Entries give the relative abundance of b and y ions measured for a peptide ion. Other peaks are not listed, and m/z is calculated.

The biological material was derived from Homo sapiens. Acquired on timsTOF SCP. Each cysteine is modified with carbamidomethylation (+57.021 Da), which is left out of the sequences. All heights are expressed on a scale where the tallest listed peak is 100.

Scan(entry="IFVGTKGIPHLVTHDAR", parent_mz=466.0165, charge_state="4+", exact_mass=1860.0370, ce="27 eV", peaks=[
    (246.16, 39, "y2"),
    (261.16, 60, "b2"),
    (300.15, 91, "y5++"),
    (361.18, 57, "y3"),
    (406.22, 94, "y7++"),
    (408.75, 94, "b8++"),
    (457.28, 93, "b9++"),
    (474.75, 51, "y8++"),
    (498.24, 78, "y4"),
    (523.28, 100, "y9++"),
    (599.29, 57, "y5"),
    (608.33, 18, "y11++"),
    (698.36, 20, "y6"),
    (722.90, 37, "y13++"),
    (751.42, 45, "y14++"),
    (811.44, 72, "y7"),
    (816.50, 31, "b8"),
    (913.55, 8, "b9"),
    (948.50, 50, "y8"),
    (1045.55, 38, "y9")
])

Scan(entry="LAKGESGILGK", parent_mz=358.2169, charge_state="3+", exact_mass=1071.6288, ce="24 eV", peaks=[
    (317.22, 100, "y3"),
    (430.30, 23, "y4"),
    (444.76, 68, "y9++"),
    (487.32, 72, "y5"),
    (574.36, 30, "y6"),
    (586.32, 52, "b6"),
    (643.34, 68, "b7"),
    (760.42, 28, "y8"),
    (888.51, 40, "y9")
])

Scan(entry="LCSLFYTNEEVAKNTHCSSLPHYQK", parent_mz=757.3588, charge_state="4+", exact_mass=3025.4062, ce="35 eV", peaks=[
    (274.12, 85, "b2"),
    (275.17, 56, "y2"),
    (361.15, 44, "b3"),
    (438.23, 51, "y3"),
    (474.24, 71, "b4"),
    (575.29, 100, "y4"),
    (621.31, 28, "b5"),
    (628.80, 10, "y10++"),
    (672.35, 100, "y5"),
    (679.32, 22, "y11++"),
    (785.43, 67, "y6"),
    (800.39, 81, "y13++"),
    (835.91, 86, "y14++"),
    (885.42, 73, "b7"),
    (885.44, 45, "y15++"),
    (959.49, 58, "y8"),
    (1119.53, 10, "y9"),
    (1277.09, 41, "y21++")
])

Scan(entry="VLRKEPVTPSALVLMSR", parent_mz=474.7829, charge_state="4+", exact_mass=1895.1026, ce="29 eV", peaks=[
    (262.15, 22, "y2"),
    (313.70, 82, "b5++"),
    (393.19, 95, "y3"),
    (411.76, 65, "b7++"),
    (506.28, 77, "y4"),
    (554.33, 25, "b10++"),
    (589.85, 56, "b11++"),
    (605.34, 37, "y5"),
    (626.40, 28, "b5"),
    (822.52, 25, "b7"),
    (923.57, 100, "b8")
])